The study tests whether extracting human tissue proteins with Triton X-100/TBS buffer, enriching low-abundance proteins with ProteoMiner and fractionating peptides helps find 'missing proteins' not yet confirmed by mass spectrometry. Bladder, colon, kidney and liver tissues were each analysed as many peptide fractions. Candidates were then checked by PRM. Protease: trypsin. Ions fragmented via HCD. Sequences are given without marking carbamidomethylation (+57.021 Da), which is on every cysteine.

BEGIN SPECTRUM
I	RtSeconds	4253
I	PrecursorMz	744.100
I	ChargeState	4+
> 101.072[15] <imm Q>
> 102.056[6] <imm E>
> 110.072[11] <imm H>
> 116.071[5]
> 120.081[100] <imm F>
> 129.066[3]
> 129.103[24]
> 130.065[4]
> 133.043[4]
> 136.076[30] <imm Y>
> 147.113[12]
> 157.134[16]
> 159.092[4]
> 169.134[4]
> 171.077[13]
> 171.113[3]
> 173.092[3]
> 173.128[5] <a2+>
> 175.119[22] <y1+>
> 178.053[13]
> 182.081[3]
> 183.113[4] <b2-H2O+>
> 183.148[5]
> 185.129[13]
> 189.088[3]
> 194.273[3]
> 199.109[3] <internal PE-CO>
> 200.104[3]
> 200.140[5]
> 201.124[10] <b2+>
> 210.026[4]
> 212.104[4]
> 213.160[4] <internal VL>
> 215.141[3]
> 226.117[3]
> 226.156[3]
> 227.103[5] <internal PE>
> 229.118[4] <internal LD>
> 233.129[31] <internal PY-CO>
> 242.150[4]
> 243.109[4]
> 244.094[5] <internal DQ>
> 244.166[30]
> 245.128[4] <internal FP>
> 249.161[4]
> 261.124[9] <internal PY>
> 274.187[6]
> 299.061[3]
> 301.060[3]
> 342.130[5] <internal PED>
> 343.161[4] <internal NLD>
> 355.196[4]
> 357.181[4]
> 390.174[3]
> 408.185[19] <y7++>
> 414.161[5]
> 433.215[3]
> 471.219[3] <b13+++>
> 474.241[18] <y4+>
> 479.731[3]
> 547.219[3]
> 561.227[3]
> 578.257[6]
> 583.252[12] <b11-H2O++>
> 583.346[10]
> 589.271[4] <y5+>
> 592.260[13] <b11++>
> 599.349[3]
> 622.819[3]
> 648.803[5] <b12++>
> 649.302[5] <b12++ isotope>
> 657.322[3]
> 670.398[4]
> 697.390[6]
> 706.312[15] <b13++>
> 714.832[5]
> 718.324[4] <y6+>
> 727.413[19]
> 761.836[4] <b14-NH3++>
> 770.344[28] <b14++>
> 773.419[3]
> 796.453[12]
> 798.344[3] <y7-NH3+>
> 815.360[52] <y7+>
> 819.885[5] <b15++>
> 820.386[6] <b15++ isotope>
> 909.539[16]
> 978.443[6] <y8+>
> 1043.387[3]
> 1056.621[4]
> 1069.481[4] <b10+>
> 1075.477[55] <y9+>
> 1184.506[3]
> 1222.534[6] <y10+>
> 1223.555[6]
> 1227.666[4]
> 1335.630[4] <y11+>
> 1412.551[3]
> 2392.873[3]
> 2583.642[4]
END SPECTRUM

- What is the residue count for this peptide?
  Length: 26 residues.

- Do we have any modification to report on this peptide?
  The answer is no.

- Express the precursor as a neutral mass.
  Neutral mass = 4 × (m/z − 1.00728) = 2972.371 Da.

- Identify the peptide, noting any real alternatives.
  * ISHGHTYDASNLDQVLFPYPEDNGQR	0.99